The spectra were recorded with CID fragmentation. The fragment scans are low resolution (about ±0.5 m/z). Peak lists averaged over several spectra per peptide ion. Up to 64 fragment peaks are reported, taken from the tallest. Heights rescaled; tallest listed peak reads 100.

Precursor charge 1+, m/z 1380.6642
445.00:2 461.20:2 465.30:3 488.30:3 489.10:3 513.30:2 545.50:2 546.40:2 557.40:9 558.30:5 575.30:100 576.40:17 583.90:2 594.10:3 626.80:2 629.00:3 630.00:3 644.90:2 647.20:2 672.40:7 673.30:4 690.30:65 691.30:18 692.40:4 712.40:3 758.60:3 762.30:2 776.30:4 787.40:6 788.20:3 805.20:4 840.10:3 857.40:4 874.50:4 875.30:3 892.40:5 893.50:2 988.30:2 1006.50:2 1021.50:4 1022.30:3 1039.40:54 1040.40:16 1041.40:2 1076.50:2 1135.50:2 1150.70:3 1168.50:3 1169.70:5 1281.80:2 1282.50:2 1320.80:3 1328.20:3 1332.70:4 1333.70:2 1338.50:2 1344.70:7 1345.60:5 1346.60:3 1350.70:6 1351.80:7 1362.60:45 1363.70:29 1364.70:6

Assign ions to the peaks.
  575.30 y5
  690.30 y6 +D
  892.40 y8 +SD
  1039.40 y9 +F
  1168.50 y10 +E
  557.40 y5-18
  1362.60 prec-18
  576.40 y5 isotope
  893.50 y8 isotope
  1040.40 y9 isotope

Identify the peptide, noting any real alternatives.
VIEFSDDSIEAR
Confidence: 99%

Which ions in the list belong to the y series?
y5, y6, y8, y9 and y10.

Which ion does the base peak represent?
You are looking at y5 at m/z 575.30, which corresponds to the last 5 residues (SIEAR), charge 1+.